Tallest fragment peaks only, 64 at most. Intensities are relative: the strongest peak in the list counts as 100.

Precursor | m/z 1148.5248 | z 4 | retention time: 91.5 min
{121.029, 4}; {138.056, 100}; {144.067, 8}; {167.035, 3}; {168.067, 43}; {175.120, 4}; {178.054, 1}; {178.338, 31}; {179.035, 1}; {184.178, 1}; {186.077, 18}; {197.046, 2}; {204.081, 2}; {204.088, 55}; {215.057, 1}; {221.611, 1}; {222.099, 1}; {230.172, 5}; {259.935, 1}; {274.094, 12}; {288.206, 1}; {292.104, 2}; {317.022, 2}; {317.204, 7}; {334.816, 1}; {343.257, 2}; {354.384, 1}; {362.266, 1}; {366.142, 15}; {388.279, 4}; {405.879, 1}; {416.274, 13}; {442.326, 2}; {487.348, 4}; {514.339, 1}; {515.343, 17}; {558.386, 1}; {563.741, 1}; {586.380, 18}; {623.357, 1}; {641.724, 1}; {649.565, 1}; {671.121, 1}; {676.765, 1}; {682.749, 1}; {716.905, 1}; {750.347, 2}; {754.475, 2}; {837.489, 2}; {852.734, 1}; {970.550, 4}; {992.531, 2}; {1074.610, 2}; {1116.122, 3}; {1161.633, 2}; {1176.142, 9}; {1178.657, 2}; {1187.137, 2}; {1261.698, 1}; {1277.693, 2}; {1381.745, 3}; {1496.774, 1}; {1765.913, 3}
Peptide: (tmt)-SVVAPATDGGLN(HexNAc5Hex7NeuAc1)LTSTFLR as its M+2 isotope [fairly high, 90%]
Modified residues: a TMT 6/10/11-plex tag on the N-terminus and an N-glycan of composition HexNAc5Hex7NeuAc1 on N12
Intensity explained: 80%
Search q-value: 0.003
Protein match: Prostaglandin-H2 D-isomerase (PTGDS, P41222)
Precursor neutral mass: 4590.070 Da (M+2 peak)
Ions assigned:
m/z 138.056: ox HexNAc fragment
m/z 204.088: ox HexNAc
m/z 168.067: ox HexNAc-2H2O
m/z 586.380: b4
m/z 186.077: ox HexNAc-H2O
m/z 515.343: b3
m/z 366.142: ox HexHexNAc
m/z 416.274: b2
m/z 274.094: ox NeuAc-H2O
m/z 1176.142: Y1^2
m/z 144.067: ox HexNAc fragment
m/z 317.204: b1
m/z 230.172: tag ion
m/z 175.120: y1
m/z 388.279: a2
m/z 970.550: b8
m/z 487.348: a3
m/z 1074.610: Y0^2
m/z 1178.657: y11
m/z 1277.693: Y2^2
m/z 1161.633: y11-NH3
m/z 837.489: y7
m/z 754.475: b6
m/z 292.104: ox NeuAc
m/z 558.386: a4
m/z 288.206: y2
m/z 623.357: y5

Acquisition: Species in the dataset: Homo sapiens and Rattus norvegicus. Digestion: trypsin. Instrument and fragmentation method: Orbitrap Fusion Lumos, HCD.